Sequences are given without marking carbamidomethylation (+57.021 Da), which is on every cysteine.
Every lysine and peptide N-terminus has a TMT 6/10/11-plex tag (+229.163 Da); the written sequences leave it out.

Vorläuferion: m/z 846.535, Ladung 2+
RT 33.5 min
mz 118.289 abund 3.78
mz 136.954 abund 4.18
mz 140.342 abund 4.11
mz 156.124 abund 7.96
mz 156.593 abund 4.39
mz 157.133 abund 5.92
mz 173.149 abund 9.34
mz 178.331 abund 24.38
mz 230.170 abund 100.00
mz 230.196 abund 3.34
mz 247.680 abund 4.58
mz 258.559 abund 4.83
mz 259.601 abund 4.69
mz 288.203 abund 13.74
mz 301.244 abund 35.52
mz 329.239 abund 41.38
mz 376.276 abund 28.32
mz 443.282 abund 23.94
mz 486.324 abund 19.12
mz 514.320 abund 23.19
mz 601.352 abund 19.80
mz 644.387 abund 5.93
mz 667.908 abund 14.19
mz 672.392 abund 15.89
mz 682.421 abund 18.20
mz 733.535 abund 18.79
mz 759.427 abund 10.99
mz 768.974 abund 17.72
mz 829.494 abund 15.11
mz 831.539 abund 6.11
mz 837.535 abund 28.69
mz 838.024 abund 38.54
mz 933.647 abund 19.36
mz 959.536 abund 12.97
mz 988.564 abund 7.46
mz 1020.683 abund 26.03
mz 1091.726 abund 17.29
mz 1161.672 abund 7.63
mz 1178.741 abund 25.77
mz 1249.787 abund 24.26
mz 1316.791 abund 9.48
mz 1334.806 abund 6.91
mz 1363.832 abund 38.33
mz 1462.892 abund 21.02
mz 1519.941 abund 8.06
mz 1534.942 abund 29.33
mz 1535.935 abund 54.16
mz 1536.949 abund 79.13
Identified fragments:
y1 +K 376.276
y2 +K 733.535
y4 +SL 933.647
y5 +S 1020.683
y6 +A 1091.726
y8 +AS 1249.787
y9 +N 1363.832
y9++ 682.421
b1 +V 329.239
b2 +N 443.282
b3 +A 514.320
b4 +S 601.352
b5 +A 672.392
b6 +S 759.427
b8 +SL 959.536
b9 +K 1316.791
a1 301.244
a3 486.324
precursor-H2O++ 837.535
precursor-NH3++ 838.024
intact tag 230.170
Interpretation: VNASASSLKK (0.99)
Elemental formula: C66[13C]12H137N16[15N]3O21; Explained intensity: 59%; Protein match: Fascin (FSCN1, Q16658); Position in protein: 33-42; Protein's organism: Homo sapiens; Residues the ladder does not order: S7-L8

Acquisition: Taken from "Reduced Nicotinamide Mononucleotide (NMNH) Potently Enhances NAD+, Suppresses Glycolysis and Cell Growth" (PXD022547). The sample under study is from Homo sapiens. Sample conditions: material: cultured cells. Protein digestion was performed with trypsin. Fragmentation by HCD; spectra measured on Orbitrap Fusion Lumos.